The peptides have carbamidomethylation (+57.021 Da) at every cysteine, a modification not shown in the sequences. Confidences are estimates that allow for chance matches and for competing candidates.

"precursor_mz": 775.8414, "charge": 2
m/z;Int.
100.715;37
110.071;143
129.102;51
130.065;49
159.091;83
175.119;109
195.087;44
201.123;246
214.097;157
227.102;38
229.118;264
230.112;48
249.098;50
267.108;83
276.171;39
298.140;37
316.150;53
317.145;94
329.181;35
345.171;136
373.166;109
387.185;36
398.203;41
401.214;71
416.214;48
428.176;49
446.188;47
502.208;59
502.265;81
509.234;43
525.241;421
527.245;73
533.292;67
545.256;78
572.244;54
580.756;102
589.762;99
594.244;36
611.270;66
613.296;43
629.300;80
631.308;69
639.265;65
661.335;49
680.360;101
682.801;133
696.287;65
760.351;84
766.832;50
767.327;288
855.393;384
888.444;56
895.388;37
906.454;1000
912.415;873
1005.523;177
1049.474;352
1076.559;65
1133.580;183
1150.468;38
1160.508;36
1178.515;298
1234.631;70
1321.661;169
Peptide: WWEHGPENNPER - 99%
Modified residues: none; Monoisotopic mass: 1549.6698 Da; Intensity explained: 53%; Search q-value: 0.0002; Protein match: Ryanodine receptor 2 (RYR2, Q92736); Residues: 3249-3260; Measured neutral mass: 1549.668 Da
Labelled peaks: y1 +R at 175.119, y3 +PE at 401.214, y5 +NN at 629.300, y7 +PE at 855.393, y8 +G at 912.415, y9 +H at 1049.474, y9^2+ at 525.241, y10 +E at 1178.515, y10^2+ at 589.762, y11^2+ +W at 682.801, b2 +WW at 373.166, b3 +E at 502.208, b4 +H at 639.265, b5 +G at 696.287, b9 at 1150.468, y8-17 at 895.388, y10-18 at 1160.508, y10-18^2+ at 580.756, a2 at 345.171, a4 at 611.270, prec-18^2+ at 766.832, prec-17^2+ at 767.327, internal HG at 195.087, internal PE at 227.102, internal EH-18 at 249.098, internal EH at 267.108, imm. H at 110.071, imm. W at 159.091
Probably mixed in: VESTGAVPEFKEEK [z=2] - b2 at 229.118, b3 at 316.150, y4 at 533.292, b6 at 545.256, y5 at 680.360, y7 at 906.454, y8 at 1005.523, y9 at 1076.559, y10 at 1133.580, y11 at 1234.631, y12 at 1321.661

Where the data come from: Biological source: Homo sapiens. Sample conditions: material: right atrium biopsy; clinical group: mitral valve regurgitation; fraction: 1. The digest was prepared with trypsin. MS instrument: Q Exactive | fragmentation: HCD.